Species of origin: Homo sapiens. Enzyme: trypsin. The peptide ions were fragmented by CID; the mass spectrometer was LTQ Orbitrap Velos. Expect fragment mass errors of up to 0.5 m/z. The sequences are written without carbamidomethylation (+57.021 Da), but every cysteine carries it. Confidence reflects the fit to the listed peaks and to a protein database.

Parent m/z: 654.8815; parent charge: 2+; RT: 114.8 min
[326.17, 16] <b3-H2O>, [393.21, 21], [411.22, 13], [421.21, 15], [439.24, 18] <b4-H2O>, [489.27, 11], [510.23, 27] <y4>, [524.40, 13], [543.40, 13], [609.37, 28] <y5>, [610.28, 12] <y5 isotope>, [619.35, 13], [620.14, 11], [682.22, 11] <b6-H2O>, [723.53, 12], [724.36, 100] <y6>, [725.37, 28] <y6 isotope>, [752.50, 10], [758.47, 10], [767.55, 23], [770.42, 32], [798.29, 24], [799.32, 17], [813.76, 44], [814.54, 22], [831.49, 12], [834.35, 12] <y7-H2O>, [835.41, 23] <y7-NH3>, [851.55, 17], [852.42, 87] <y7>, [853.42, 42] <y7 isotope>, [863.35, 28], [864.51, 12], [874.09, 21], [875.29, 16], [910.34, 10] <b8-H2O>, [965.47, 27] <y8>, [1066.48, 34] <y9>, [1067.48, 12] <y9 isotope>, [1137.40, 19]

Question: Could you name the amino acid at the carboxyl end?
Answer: Lysine (K)

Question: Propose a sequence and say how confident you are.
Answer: ELTLQDVELLK(+8)
Confidence in the match: 0.99
Other contenders: none found

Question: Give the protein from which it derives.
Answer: E3 ubiquitin-protein ligase TRIM32 (TRIM32, Q13049), residues 272 to 282.